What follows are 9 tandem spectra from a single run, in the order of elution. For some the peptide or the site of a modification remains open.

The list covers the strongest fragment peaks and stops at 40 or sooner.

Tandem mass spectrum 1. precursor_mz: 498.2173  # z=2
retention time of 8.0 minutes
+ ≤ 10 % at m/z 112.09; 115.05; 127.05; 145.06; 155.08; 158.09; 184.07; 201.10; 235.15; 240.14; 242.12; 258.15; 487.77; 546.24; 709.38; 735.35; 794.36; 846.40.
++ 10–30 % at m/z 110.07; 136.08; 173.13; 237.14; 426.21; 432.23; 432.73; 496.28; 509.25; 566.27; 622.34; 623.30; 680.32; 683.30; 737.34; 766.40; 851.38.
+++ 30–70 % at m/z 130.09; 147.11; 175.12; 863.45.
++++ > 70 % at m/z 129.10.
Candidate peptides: {"GSGGGGGGYGGGR": "99%"}
Mods: none
Residues whose order the peaks leave open: G1-S2, Y9-G12
Fragment ions:
- 112.09: immonium R-NH3
- 127.05: b2-H2O
- 136.08: immonium Y
- 145.06: b2
- 158.09: y1-NH3
- 175.12: y1
- 184.07: b3-H2O
- 509.25: y5
- 566.27: y6
- 680.32: y8
- 737.34: y9
- 794.36: y10
- 851.38: y11

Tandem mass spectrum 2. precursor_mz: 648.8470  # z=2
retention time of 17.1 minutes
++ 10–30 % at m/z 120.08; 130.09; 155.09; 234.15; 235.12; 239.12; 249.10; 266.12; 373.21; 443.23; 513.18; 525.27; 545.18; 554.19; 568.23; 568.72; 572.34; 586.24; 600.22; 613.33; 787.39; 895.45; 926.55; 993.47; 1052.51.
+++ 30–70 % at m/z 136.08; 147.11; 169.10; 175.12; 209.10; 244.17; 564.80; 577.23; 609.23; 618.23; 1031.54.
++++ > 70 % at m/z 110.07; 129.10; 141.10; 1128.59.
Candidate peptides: {"APPPSTSSPAGISK": "85%", "something unlisted": "15%"}
Mods: none
Residues whose order the peaks leave open: P4-S8, P9-I12
Fragment ions:
- 129.10: y1-H2O
- 130.09: y1-NH3
- 141.10: a2
- 147.11: y1
- 169.10: b2
- 234.15: y2
- 564.80: y12^2
- 572.34: y6
- 613.33: y13^2
- 1031.54: y11
- 1128.59: y12

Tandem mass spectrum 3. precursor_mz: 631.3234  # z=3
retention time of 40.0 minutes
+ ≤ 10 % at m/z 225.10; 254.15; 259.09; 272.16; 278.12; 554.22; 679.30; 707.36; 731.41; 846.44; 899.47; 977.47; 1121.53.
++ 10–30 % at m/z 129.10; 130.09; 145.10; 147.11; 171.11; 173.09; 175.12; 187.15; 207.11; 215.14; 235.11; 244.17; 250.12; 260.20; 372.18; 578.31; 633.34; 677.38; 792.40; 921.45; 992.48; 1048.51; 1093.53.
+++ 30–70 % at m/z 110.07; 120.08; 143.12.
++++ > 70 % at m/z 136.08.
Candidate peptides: {"YAGTEVEFNGSNHLILK": "55%", "something unlisted": "45%"}
Fragment ions:
- 110.07: immonium H
- 120.08: immonium F
- 129.10: y1-H2O
- 130.09: y1-NH3
- 136.08: immonium Y
- 147.11: y1
- 187.15: y3^2
- 207.11: a2
- 235.11: b2
- 260.20: y2
- 792.40: y14-NH3^2
Likely interfering peptide: GITAEDVNAAFR/2 at m/z 632.32, with b2 171.11, y1 175.12, b3 272.16, y5 578.31, y6 677.38, y8 921.45, y9 992.48, y10 1093.53

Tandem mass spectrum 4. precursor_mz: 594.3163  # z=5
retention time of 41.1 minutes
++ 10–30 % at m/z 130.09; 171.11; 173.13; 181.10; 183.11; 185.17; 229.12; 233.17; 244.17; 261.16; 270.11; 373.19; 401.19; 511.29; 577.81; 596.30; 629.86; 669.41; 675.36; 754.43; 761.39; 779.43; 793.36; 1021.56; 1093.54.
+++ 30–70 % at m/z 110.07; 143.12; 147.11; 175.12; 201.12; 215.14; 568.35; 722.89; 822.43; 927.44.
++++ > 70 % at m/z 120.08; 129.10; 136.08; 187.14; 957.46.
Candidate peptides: {"HM[Oxidation]SLLLRRPPGREAFPGDVFYLHSR": "50%", "SIQDMHTIFM[Oxidation]SIINELHSLREVIPK": "5%", "something unlisted": "45%"}
Fragment ions for the leading candidate:
- 110.07: immonium H
- 120.08: immonium F
- 136.08: immonium Y
- 175.12: y1
- 270.11: int. PGD
- 675.36: y5
- 822.43: y6
- 1093.54: y9

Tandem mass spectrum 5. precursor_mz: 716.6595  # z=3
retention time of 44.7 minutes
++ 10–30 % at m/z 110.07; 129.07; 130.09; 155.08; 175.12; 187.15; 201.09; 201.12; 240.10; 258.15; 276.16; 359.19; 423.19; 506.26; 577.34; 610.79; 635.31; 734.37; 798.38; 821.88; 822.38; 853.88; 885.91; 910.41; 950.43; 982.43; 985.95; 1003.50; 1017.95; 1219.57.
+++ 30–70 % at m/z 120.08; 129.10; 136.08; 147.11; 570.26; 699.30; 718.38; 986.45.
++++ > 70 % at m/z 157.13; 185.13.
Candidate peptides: {"LAEQAERYEEMVEFM[Oxidation]EK": "99%"}
Mods: oxidation on M15
Residues whose order the peaks leave open: E3-Q4, A5-E10, M11-V12
Fragment ions:
- 120.08: immonium F
- 129.10: y1-H2O
- 130.09: y1-NH3
- 136.08: immonium Y
- 147.11: y1
- 157.13: a2
- 185.13: b2
- 201.09: int. AE
- 258.15: y2-H2O
- 276.16: y2
- 359.19: y3-CH4SO
- 423.19: y3
- 506.26: y4-CH4SO
- 570.26: y4
- 635.31: y5-CH4SO
- 699.30: y5
- 734.37: y6-CH4SO
- 821.88: y13-CH4SO^2
- 822.38: y13-CH4SO^2 M+1
- 853.88: y13^2
- 950.43: y15-CH4SO^2
- 982.43: y15^2
- 985.95: y16-CH4SO^2
- 986.45: y16-CH4SO^2 M+1
- 1017.95: y16^2
- 1219.57: b10

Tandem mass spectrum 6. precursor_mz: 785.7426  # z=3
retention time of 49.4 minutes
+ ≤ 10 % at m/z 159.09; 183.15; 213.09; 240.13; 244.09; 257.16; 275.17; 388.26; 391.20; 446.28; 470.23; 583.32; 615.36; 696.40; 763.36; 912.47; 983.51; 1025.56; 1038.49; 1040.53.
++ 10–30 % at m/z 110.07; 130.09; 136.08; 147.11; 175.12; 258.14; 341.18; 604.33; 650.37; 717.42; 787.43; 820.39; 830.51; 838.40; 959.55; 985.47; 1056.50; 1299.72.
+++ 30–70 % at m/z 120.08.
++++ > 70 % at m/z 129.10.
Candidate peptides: {"KFDTSTGSFAPDKEILTELQK": "90%"}
Mods: none
Residues whose order the peaks leave open: K1-F2, T4-E18
Fragment ions:
- 120.08: immonium F
- 129.10: y1-H2O
- 130.09: y1-NH3
- 147.11: y1
- 257.16: y2-H2O
- 258.14: y2-NH3
- 275.17: y2
- 341.18: int. PDK
- 388.26: y3
- 391.20: b3
- 470.23: int. PDKE
- 583.32: int. PDKEI
- 696.40: int. PDKEIL
- 1040.53: y19^2

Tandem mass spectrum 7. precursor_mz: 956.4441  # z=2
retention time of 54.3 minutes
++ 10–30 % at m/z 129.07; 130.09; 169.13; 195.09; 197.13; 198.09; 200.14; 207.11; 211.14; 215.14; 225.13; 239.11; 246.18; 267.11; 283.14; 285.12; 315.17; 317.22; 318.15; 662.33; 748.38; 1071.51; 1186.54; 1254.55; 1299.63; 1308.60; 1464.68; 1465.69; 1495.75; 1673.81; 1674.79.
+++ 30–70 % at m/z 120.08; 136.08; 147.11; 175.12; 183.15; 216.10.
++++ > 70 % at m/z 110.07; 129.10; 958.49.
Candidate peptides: {"HTAFFSNYSPQFYFR": "40%", "something unlisted": "60%"}
Fragment ions:
- 110.07: immonium H
- 120.08: immonium F
- 136.08: immonium Y
- 175.12: y1
- 239.11: b2
- 1308.60: y10

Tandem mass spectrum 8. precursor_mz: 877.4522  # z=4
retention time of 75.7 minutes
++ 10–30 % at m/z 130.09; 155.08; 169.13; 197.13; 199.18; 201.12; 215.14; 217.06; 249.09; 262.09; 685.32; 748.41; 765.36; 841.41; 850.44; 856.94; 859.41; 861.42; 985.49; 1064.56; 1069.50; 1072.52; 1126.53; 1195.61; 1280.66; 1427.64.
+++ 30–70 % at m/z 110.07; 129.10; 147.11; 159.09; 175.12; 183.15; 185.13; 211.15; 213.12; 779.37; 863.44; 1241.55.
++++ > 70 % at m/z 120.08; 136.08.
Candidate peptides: {"M[Oxidation]NPLVSVLHLYDVVNAPGVTADISHMDTGAVVR": "60%", "something unlisted": "40%"}
Fragment ions:
- 110.07: immonium H
- 136.08: immonium Y
- 175.12: y1
- 262.09: b2
- 863.44: y17^2
- 985.49: y9
- 1072.52: y10

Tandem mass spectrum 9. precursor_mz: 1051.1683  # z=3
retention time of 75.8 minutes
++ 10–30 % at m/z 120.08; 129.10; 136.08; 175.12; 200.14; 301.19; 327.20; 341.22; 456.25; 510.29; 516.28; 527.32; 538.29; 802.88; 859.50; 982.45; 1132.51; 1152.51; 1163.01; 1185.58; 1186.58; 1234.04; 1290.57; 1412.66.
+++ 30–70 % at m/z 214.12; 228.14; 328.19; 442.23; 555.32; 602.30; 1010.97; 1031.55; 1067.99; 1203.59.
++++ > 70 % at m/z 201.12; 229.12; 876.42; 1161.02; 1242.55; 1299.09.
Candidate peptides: {"DLVNILYGENGPDFGAASDGDGDRNMILGR": "99%"}
Mods: none
Residues whose order the peaks leave open: D1-L2, P12-D13, G15-D19, G20-D21, G22-D23, R24-G29
Fragment ions:
- 120.08: immonium F
- 136.08: immonium Y
- 175.12: y1
- 200.14: int. NI-CO
- 201.12: a2
- 214.12: int. VN
- 228.14: int. NI
- 229.12: b2
- 327.20: int. LVN
- 328.19: b3
- 341.22: int. NIL
- 442.23: b4
- 516.28: y9^2
- 527.32: a5
- 538.29: b5-NH3
- 555.32: b5
- 602.30: y11^2
- 802.88: y16^2
- 859.50: y7
- 876.42: y17^2
- 982.45: y19^2
- 1010.97: y20^2
- 1031.55: y9
- 1067.99: y21^2
- 1132.51: y22^2
- 1152.51: y23-NH3^2
- 1161.02: y23^2
- 1185.58: y11-H2O
- 1186.58: y11-NH3
- 1203.59: y11
- 1234.04: y24-NH3^2
- 1242.55: y24^2
- 1290.57: y25-NH3^2
- 1299.09: y25^2
- 1412.66: y27^2

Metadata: The enzyme used for digestion was trypsin. The peptide ions were fragmented by HCD.